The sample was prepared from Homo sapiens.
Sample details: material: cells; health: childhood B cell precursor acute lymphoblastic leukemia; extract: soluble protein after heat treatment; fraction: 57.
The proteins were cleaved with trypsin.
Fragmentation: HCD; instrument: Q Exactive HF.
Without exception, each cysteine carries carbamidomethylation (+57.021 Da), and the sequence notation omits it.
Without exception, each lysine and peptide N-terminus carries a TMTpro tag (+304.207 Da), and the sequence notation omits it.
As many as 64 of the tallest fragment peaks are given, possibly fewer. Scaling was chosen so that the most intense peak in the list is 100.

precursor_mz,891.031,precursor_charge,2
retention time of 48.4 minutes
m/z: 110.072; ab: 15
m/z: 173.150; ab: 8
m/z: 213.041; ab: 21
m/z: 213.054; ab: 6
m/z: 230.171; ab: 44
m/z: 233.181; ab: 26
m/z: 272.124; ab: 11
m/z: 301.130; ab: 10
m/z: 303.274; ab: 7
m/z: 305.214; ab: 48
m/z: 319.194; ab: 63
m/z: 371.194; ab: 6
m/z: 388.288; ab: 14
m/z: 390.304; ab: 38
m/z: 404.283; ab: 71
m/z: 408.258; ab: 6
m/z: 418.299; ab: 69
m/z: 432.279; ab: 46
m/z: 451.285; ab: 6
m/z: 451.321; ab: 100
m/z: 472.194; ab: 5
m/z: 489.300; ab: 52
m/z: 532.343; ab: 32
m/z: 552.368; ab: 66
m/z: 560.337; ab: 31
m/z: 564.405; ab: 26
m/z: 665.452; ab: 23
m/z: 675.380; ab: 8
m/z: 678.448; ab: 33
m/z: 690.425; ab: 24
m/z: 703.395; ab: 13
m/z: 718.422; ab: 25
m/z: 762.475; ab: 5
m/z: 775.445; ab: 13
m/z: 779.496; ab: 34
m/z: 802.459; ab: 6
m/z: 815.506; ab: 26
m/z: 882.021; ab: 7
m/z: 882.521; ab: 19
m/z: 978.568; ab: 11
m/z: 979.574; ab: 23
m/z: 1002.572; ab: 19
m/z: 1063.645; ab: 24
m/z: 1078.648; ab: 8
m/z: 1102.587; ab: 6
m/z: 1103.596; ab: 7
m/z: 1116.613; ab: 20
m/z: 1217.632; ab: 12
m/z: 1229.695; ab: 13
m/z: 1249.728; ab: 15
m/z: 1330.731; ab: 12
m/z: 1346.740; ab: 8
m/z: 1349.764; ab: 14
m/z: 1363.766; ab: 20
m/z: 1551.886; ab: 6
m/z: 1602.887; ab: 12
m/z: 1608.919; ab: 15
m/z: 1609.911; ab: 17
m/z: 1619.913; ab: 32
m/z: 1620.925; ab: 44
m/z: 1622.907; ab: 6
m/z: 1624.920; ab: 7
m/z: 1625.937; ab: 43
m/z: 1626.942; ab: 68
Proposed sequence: INWGNLNITK (secure, 99%)
Elemental formula: C69[13C]14H135N17[15N]4O21 | Intensity explained: 41% | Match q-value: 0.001 | Protein: Bifunctional glutamate/proline--tRNA ligase (EPRS1, P07814) | Residues: 569-578 | Organism: Homo sapiens | Specificity: one end was not made by the enzyme | Residues whose order the peaks leave open: N5-L6
Marked peaks:
ion	m/z
intact tag	305.21
a(1)+	390.30
b(1)+	418.30
y(1)+	451.32
NWGN internal	472.19
b(2)+	532.34
y(2)+	552.37
y(3)+	665.45
a(3)+	690.43
b(3)+	718.42
y(4)-NH3+	762.48
b(4)+	775.45
y(4)+	779.50
precursor-H2O++	882.02
precursor-NH3++	882.52
b(6)+	1002.57
y(7)+	1063.65
b(7)+	1116.61
b(8)+	1229.70
y(8)+	1249.73
y(9)-NH3+	1346.74
y(9)+	1363.77